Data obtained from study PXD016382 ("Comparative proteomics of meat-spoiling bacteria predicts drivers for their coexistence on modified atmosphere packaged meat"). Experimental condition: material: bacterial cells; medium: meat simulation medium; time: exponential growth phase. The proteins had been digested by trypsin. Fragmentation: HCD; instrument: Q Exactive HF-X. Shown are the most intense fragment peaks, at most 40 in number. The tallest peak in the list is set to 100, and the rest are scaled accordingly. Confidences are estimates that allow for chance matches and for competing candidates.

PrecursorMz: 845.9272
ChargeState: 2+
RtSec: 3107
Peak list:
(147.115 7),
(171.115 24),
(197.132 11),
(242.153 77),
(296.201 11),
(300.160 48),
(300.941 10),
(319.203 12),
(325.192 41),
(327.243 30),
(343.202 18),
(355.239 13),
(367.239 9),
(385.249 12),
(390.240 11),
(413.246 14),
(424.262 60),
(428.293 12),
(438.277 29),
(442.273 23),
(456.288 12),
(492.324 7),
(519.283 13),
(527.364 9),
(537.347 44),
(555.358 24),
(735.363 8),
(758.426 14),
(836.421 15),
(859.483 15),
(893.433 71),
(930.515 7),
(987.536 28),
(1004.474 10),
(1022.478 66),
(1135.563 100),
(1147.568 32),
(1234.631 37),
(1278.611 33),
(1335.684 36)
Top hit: ADLIMC[+57.0215]GATGLNAVER, probability 90%
Mods: carbamidomethylation on C6
Molecular formula: C69H119N21O24S2
Monoisotopic mass: 1689.8178 Da
Intensity explained: 19%
Protein match: Universal stress protein (BTBSAS_10282, A0A1D2JZV5)
Residues: 107-122
Residues the ladder does not order: A1-L3, G10-R16
Peak annotations:
b3 300.160
a4 385.249
b4 413.246
y7 758.426
y8 859.483
y9 930.515
y10 987.536
y11 1147.568
y12 1278.611